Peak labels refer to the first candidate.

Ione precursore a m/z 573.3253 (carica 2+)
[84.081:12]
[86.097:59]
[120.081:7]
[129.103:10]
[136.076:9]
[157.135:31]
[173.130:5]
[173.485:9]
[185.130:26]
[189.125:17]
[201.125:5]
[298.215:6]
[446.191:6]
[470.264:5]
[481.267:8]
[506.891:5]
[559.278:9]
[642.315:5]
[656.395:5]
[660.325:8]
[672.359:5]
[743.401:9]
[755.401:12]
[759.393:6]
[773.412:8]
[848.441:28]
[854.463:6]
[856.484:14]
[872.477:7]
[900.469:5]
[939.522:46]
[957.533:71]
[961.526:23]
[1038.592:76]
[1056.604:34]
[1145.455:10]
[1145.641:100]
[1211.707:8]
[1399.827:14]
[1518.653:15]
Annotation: 84.081 = imm(K-NH3), 86.097 = imm(L/I), 157.135 = a2, 173.130 = internal LS-CO, 185.130 = b2, 189.125 = y2, 201.125 = internal LS, 298.215 = b3, 446.191 = internal SDKD, 470.264 = b9-H2O²⁺, 481.267 = y9²⁺, 743.401 = b7, 848.441 = y8, 856.484 = b8, 939.522 = b9-H2O, 957.533 = b9, 961.526 = y9, 1038.592 = b10-H2O, 1056.604 = b10
ID: ALLSDKDLTVA (near certain)
Modified residues: none; Error: +1.8 ppm; Explained intensity: 64%; Species: Homo sapiens

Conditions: The sample was sourced from Homo sapiens. Recorded for this sample: run type: fraction series; strain: SK-N-MC expressing HLA-A*02:01; material: cells; health: Ewing sarcoma; treatment: untreated; extract: HLA class I peptides (bb7.2 immunoprecipitation); fraction: 1. The peptides were measured without protease digestion. MS instrument: Orbitrap Fusion.